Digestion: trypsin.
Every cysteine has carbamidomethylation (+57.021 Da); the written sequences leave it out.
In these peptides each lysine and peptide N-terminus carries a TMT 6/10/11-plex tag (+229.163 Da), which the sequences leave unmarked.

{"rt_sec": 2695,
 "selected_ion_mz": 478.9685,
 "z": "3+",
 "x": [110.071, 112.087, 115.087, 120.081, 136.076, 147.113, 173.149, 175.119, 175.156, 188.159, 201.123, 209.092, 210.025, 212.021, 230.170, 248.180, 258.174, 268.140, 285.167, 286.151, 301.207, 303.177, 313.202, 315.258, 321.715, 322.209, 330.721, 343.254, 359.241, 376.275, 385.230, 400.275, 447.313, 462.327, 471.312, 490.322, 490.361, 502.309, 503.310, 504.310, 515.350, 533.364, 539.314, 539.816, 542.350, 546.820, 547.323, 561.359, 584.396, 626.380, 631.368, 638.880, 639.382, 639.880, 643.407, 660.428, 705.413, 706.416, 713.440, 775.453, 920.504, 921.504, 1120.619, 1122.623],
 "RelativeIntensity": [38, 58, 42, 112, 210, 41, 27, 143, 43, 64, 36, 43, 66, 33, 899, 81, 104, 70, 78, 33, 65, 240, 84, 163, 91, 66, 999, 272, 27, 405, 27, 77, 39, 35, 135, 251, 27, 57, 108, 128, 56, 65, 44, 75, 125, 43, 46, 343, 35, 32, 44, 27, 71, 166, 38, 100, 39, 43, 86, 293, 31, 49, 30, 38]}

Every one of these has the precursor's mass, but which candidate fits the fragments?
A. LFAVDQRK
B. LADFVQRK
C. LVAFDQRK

(A)
Matched b and y ions per candidate: 8 for A, 6 for B and 6 for C.

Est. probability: 90%
Peak labels:
m/z 376.275: y1
m/z 330.721: y3^2
m/z 546.820: y7^2
m/z 343.254: b1
m/z 490.322: b2
m/z 561.359: b3
m/z 660.428: b4
m/z 775.453: b5
m/z 515.350: y2-17
m/z 643.407: y3-17
m/z 322.209: y3-17^2
m/z 315.258: a1
m/z 462.327: a2
m/z 533.364: a3
m/z 285.167: internal QR
m/z 112.087: Imm-R-17
m/z 120.081: Imm-F
m/z 230.170: tag ion
m/z 547.323: y7^2 isotope